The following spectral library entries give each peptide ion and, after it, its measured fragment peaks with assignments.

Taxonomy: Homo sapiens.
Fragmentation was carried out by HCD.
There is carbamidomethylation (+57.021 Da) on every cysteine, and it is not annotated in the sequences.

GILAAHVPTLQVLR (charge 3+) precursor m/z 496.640
110.07 9 immonium H
111.04 15
120.08 8
129.05 21
129.10 6
136.08 8
143.12 63 a(2)
147.07 10
157.13 5 int LA-CO
171.11 18 b(2)
175.12 11 y(1)
185.13 3 int LA
209.10 10 int AH
209.14 7 int HV-CO
237.13 10 int HV
280.14 21 int AAH
283.14 5
284.20 3 b(3)
297.24 6
308.17 8 int AHV
311.26 6
365.23 9
379.21 12 int AAHV
387.27 12 y(3)
393.22 21 int LAAH
449.21 7
454.97 7
464.29 10
477.82 7
492.29 20
515.33 18 y(4)
602.86 3 y(11)^2
628.41 7 y(5)
659.40 10 y(12)^2
659.90 14 y(12)^2 13C
662.40 8 b(7)
729.46 6 y(6)
808.50 6 y(7)-H2O
826.51 100 y(7)
925.58 15 y(8)
Reliability: secure, 99%

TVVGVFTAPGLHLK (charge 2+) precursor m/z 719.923
101.07 7
110.07 6 immonium H
120.08 17 immonium F
128.11 4
129.10 10 y(1)-H2O
130.09 4 y(1)-NH3
136.08 8
147.11 7 y(1)
157.10 8 int VG
173.13 100 a(2)
201.12 92 b(2)
211.14 5
228.17 4
240.13 8
251.15 6 int LH
255.17 8
256.16 15 int VVG
258.14 7
260.20 5 y(2)
300.19 11 b(3)
329.22 5 a(4)
339.20 22 b(4)-H2O
357.21 34 b(4)
397.26 18 y(3)
405.22 8 int PGLH
428.29 7 a(5)
438.27 8 b(5)-H2O
456.28 5 b(5)
486.27 5
518.31 9 int PGLHL
646.40 5
664.41 75 y(6)
724.38 5
735.45 29 y(7)
836.50 39 y(8)
965.55 6 y(9)-H2O
983.57 72 y(9)
1082.63 9 y(10)
1139.66 39 y(11)
1238.72 20 y(12)
Reliability: secure, 99%

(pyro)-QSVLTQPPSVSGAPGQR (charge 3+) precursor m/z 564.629
120.08 25
129.10 15
133.09 16
143.08 27
147.11 11
175.12 20 y(1)
197.13 11
227.10 16
229.13 27 y(4)^2
272.17 35
282.14 25 int PPS
298.14 13 b(3)
316.20 12
353.22 11
360.20 14 y(3)
381.21 12 int PPSV
383.23 12 a(4)
411.22 18 b(4)
421.11 14
422.12 40
423.11 14
440.22 22 y(4)-NH3
457.25 100 y(4)
475.75 15
478.25 23 y(10)^2
494.26 30 b(5)-H2O
512.27 38 b(5)
517.77 13 y(11)-H2O^2
526.77 97 y(11)^2
571.30 12
581.80 12 y(12)-H2O^2
585.31 50 y(6)
596.30 12
622.32 11 b(6)-H2O
672.34 93 y(7)
771.40 16 y(8)
858.44 24 y(9)
950.50 20
955.49 38 y(10)
1052.54 19 y(11)
Reliability: secure, 99%

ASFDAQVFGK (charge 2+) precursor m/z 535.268
113.07 6
120.08 100 immonium F
129.10 13 y(1)-H2O
131.08 19 a(2)
136.08 8
147.11 7 y(1)
149.04 6
159.08 20 b(2)
175.12 7
186.12 6 y(2)-H2O
200.10 7 int AQ
204.13 31 y(2)
207.11 25 int SF-CO
217.10 13 int SF-H2O
221.08 8
225.04 6
230.13 10
235.11 19 int SF
239.09 9
263.10 17 int FD
281.05 12
288.13 8 b(3)-H2O
299.06 44
299.17 7 int AQV
315.13 10 int DAQ
350.13 6 int SFD
351.20 50 y(3)
359.03 8
414.20 11 int DAQV
415.04 11
450.27 24 y(4)
477.24 9
517.27 11
561.30 9 y(5)-NH3
578.33 11 y(5)
630.36 8
649.37 54 y(6)
764.39 59 y(7)
793.42 7
911.46 18 y(8)
Reliability: secure, 99%